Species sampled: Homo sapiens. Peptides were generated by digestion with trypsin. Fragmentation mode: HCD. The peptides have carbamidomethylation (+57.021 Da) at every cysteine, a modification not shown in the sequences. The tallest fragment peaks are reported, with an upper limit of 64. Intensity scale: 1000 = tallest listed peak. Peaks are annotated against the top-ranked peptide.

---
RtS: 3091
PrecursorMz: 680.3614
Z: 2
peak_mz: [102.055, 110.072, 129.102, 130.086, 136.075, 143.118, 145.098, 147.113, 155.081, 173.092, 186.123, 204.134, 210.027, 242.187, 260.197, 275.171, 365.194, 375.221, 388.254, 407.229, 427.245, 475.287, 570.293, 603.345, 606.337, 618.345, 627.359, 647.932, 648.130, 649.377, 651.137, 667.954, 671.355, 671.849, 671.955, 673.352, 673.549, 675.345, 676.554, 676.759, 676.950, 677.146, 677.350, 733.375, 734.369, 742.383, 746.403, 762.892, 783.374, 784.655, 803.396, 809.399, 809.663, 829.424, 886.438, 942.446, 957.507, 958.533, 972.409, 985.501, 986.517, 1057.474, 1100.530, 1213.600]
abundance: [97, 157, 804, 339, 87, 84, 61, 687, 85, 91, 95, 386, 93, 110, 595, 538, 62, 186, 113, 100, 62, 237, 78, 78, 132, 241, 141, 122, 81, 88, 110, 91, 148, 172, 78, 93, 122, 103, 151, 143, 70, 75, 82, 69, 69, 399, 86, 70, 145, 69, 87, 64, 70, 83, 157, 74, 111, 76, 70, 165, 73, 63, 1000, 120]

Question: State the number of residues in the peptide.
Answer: Peptide length = 13 residues.

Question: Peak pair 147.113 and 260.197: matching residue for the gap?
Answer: A difference of 113.084 is observed; it matches leucine or isoleucine (L/I), residue mass 113.084.

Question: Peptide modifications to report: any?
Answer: Yes. Modification entry: deamidation on N7.

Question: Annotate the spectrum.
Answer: 147.113 (y1 +K); 260.197 (y2 +L); 375.221 (y3 +D); 618.345 (y6 +SGV); 733.375 (y7 +N[+0.9840]); 427.245 (b4); 627.359 (b6 +SL); 742.383 (b7 +N[+0.9840]); 829.424 (b8 +S); 886.438 (b9 +G); 985.501 (b10 +V); 1100.530 (b11 +D); 1213.600 (b12 +L); 129.102 (y1-H2O); 130.086 (y1-NH3); 242.187 (y2-H2O); 986.517 (y10-H2O); 957.507 (a10); 671.355 (p-H2O++); 671.849 (p-NH3++)

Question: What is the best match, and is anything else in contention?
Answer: RAQASLN[+0.9840]SGVDLK, probability 99%

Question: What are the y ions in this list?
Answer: y1, y2, y3, y6 and y7.

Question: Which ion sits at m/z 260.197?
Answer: mz=260.197; ion=y2; description=the last 2 residues (LK), charge 1+

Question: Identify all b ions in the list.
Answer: b4, b6, b7, b8, b9, b10, b11 and b12.

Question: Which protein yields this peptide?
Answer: MOB kinase activator 3B (MOB3B, Q86TA1), residues 33 to 45.